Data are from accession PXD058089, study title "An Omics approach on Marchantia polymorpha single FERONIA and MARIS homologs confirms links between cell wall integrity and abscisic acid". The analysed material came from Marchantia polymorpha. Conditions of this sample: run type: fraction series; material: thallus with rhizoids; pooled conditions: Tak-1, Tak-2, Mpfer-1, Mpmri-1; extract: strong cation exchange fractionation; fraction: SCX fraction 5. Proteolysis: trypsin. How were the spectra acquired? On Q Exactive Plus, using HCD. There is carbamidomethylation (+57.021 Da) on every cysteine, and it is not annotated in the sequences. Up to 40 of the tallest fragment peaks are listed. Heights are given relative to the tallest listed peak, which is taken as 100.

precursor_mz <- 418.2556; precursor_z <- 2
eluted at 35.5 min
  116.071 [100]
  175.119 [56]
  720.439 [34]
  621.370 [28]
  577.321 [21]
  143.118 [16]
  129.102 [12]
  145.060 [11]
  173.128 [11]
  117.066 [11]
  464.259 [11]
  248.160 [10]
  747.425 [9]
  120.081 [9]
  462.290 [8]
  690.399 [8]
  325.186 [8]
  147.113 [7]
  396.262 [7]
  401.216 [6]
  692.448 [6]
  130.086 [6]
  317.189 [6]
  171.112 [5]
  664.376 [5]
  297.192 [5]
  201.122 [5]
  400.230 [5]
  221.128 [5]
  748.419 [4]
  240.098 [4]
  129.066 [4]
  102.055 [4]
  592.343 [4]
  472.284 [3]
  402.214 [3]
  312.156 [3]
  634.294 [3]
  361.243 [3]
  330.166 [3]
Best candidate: KPVAPAGVP (0.90)
PTMs: none; Formula: C39H66N10O10; Calculated mass: 834.4963 Da; Mass error: +0.4 ppm; Backbone bonds with an ion: 3 of 8; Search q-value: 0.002; Neutral mass: 834.497 Da
Peak labels: 116.07 y(1), 325.19 y(4)-H2O, 396.26 b(4), 621.37 b(7), 692.45 a(8), 720.44 b(8)